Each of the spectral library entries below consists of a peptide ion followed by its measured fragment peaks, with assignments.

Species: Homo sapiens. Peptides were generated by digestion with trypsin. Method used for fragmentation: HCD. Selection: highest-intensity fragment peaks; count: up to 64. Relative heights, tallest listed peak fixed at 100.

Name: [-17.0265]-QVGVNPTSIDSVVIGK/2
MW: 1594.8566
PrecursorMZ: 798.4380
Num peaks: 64
120.081 13
129.103 66 y1-H2O
130.087 8 y1-NH3
133.086 26
136.076 11
147.113 13 y1
157.098 16 VG internal
159.092 7
171.113 9 IG internal
175.120 9
177.113 10
183.113 10 a2
199.108 4 PT internal
199.181 8
204.135 48 y2
211.109 7 b2
212.103 16 NP internal
214.120 11 VN internal
226.119 7
228.134 7
268.130 8 b3
270.108 4
271.141 27 GVN internal
288.204 30
313.151 10 NPT internal
315.167 8
317.219 32 y3
337.152 10
339.162 4
339.203 100 a4
367.199 53 b4
381.213 7
401.204 5 DSVV internal
416.287 21 y4
428.252 4
436.218 17
463.231 4 b5-H2O
481.242 27 b5
485.761 12
514.248 13 PTSID internal
558.323 17 y11^2+
571.318 8
602.390 14 y6
615.846 4
664.333 4
682.344 4
700.351 9
717.415 28 y7
781.406 10
830.503 17 y8
912.506 8
913.495 8
917.534 31 y9
932.509 17
970.536 10
981.495 7
1018.574 14 y10
1028.564 4
1097.627 8 y11-H2O
1098.626 9 y11-H2O 13C
1101.536 4
1115.634 99 y11
1229.672 21 y12
1240.638 7
Probability: 99%

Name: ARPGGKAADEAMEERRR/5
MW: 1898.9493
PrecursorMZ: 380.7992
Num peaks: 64
129.103 8
163.113 22 y3^3+
175.120 9 y1
206.127 9 y4^3+
211.120 18 b2-NH3
227.133 5
228.147 20 b2
244.166 5 y3^2+
292.822 12 y6^3+
305.993 18
308.687 8 y4^2+
310.686 4 b7-H2O^2+
316.501 23 y7^3+
319.692 4 b7^2+
340.200 4 PGGK internal
353.512 15
355.210 7 b8^2+
358.845 8
359.179 10
364.203 5 y5-H2O^2+
364.699 6 y5-NH3^2+
373.209 35 y5^2+
373.596 7
373.793 5
374.179 7
374.518 5
377.197 39 precursor-H2O^5+
377.397 32 precursor-NH3^5+
377.597 23 precursor-NH3^5+ 13C
377.797 12 precursor-NH3^5+ 13C2
395.207 4
403.719 5 b9-H2O^2+
408.714 4
412.725 59 b9^2+
418.962 10
419.214 5
421.538 5 y10^3+
429.725 8 y6-H2O^2+
430.219 10 y6-NH3^2+
438.730 100 y6^2+
445.216 9 y11^3+
452.227 12
456.271 4
463.249 6
465.242 4 y7-H2O^2+
465.738 6 y7-NH3^2+
468.242 11 b10-H2O^2+
473.552 7
474.249 40 y7^2+
477.247 41 b10^2+
503.759 6 b11-H2O^2+
512.765 15 b11^2+
529.258 5
529.764 6 y8-H2O^2+
538.771 9 y8^2+
539.264 11
557.312 4
567.340 6 b6
596.284 12 y9^2+
600.296 6
631.806 5 y10^2+
707.330 5 b14^2+
708.331 5
726.348 5
Probability: 99%

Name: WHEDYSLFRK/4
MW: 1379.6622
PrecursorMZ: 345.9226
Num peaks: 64
102.055 7 immonium E
107.049 9
110.071 68 immonium H
115.054 8
117.057 2
119.049 10
120.081 54 immonium F
129.102 10 y1-H2O
130.065 12
130.086 10 y1-NH3
132.081 32
136.076 84 immonium Y
140.066 4
142.065 3
147.112 9 y1
151.137 3
154.063 4
159.092 11 immonium W
166.061 4
170.060 100
173.128 30 SL-CO internal
175.119 14
177.102 2
187.143 4
201.123 5 SL internal
225.644 5 y3^2+
233.164 5
249.098 7 HE-H2O internal
251.102 6 YS internal
251.150 7
267.109 11 HE internal
272.169 4
274.186 5
276.097 5
279.123 5
282.187 8 y4^2+
283.132 4
286.121 4
286.187 5 y2-NH3
287.148 6
297.128 4
303.214 8 y2
304.176 5 FR internal
307.118 6
320.133 5
322.186 32
324.145 6 b2
325.702 7 y5^2+
327.191 8
364.123 11 HED-H2O internal
382.136 16 HED internal
408.166 4
433.257 6 y3-NH3
435.271 11
442.274 4
450.282 46 y3
516.316 8
522.299 8
545.193 3
551.189 12
563.366 15 y4
614.217 4
650.396 12 y5
653.367 6
Probability: 99%

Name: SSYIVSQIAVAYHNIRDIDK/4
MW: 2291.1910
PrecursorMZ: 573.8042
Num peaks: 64
143.118 9 AV-CO internal
147.076 23 a2
147.113 12 y1
171.113 9 AV internal
173.092 9
173.128 11
175.071 17 b2
185.165 21 IV-CO internal
187.108 35 VS internal
201.123 11
213.160 11 IV internal
215.103 10
216.098 27 SQ internal
223.107 12
230.077 24
235.144 12
242.149 11 QI internal
244.165 18
247.111 17
249.159 52 YI-CO internal
262.139 11 y2
266.149 11
277.154 25 YI internal
297.156 8
315.166 16 y5-NH3^2+
320.124 46 b3-H2O
329.182 11 SQI internal
338.134 28 b3
343.161 34
375.225 8 y3
442.228 18
451.218 17 b4
505.772 22 y8^2+
546.631 8
550.286 15 b5
587.301 24 y9^2+
597.348 9
612.847 8
613.341 23
621.854 8
622.823 57 y10^2+
634.821 9
646.353 10 y5
672.357 71 y11^2+
699.367 11 y12-NH3^2+
707.875 100 y12^2+
725.405 12
753.419 9
759.437 8 y6
764.418 55 y13^2+
798.913 8
819.931 17 y14-NH3^2+
828.445 17 y14^2+
838.491 12
863.454 9 y15-NH3^2+
864.438 10
871.962 62 y15^2+
892.479 13
921.497 39 y16^2+
949.022 11
1001.554 17
1010.536 25 y8
1173.601 18 y9
1244.641 21 y10
Probability: 99%